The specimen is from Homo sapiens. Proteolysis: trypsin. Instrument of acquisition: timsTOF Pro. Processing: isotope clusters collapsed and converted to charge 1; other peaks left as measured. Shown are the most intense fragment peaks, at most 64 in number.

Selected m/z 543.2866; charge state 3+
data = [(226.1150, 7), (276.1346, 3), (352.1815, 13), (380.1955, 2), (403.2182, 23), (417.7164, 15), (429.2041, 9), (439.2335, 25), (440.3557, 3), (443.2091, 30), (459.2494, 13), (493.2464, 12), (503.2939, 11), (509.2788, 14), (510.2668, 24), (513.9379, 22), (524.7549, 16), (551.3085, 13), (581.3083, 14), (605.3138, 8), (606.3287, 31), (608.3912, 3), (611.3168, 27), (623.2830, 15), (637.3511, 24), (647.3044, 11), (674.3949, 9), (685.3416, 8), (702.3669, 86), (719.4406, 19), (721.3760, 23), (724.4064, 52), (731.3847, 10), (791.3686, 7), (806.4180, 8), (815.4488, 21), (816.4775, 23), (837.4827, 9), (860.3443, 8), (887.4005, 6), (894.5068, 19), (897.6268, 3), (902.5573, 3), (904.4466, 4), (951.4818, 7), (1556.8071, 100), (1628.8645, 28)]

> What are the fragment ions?
226.1150	b3+
380.1955	internal LEH
493.2464	y4-NH3+
509.2788	b10++
510.2668	y4+
611.3168	y5+
637.3511	y11++
721.3760	y13-H2O++
724.4064	y6+
791.3686	b8+
837.4827	y7+
894.5068	y8+
904.4466	b9+
1556.8071	y14+

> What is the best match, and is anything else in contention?
1. APGELEHGLITFSTR, almost certain, 99%

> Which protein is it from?
Mannan-binding lectin serine protease 1 (MASP1, P48740), residues 369 to 383.